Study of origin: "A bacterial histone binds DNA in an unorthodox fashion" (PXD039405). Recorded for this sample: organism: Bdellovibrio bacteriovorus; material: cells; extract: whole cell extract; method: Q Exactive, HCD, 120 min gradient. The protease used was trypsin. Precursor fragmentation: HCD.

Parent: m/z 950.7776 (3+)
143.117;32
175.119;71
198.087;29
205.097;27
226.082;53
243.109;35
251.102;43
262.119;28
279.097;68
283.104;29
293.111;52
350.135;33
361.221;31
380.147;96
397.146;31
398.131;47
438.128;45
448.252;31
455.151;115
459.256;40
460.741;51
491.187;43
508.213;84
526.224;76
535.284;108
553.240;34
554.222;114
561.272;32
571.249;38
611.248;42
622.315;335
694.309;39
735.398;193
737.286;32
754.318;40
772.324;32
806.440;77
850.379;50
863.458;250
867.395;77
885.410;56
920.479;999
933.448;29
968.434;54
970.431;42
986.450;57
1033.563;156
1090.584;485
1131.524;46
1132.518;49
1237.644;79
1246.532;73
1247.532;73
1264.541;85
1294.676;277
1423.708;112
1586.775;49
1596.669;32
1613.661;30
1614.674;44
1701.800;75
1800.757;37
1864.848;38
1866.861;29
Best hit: QNGDGVGGSITYDYEGFGIGGAISSSK[Carboxymethyl]R
How sure: likely
Observed mass: 2849.311 Da
Marked peaks: 175.119 = y(1), 205.097 = internal-GF, 226.082 = b(2)-NH3, 243.109 = b(2), 251.102 = internal-YD-CO, 262.119 = internal-GFG, 279.097 = internal-YD, 283.104 = b(3)-NH3, 293.111 = internal-YE, 350.135 = internal-YEG, 361.221 = y(2), 380.147 = internal-TYD, 397.146 = b(4)-H2O, 398.131 = b(4)-NH3, 448.252 = y(3), 455.151 = b(5)-NH3, 460.741 = y(9)^2+, 535.284 = y(4), 553.240 = b(6)-H2O, 554.222 = b(6)-NH3, 571.249 = b(6), 611.248 = b(7)-NH3, 622.315 = y(5), 735.398 = y(6), 754.318 = b(9)-H2O, 772.324 = b(9), 806.440 = y(7), 863.458 = y(8), 867.395 = b(10)-H2O, 885.410 = b(10), 920.479 = y(9), 968.434 = b(11)-H2O, 986.450 = b(11), 1033.563 = y(10), 1090.584 = y(11), 1131.524 = b(12)-H2O, 1132.518 = b(12)-H2O M+1, 1237.644 = y(12), 1246.532 = b(13)-H2O, 1247.532 = b(13)-NH3, 1264.541 = b(13), 1294.676 = y(13), 1423.708 = y(14), 1586.775 = y(15), 1596.669 = b(16)-NH3, 1613.661 = b(16), 1614.674 = b(16) M+1, 1701.800 = y(16), 1800.757 = b(18)-NH3, 1864.848 = y(17)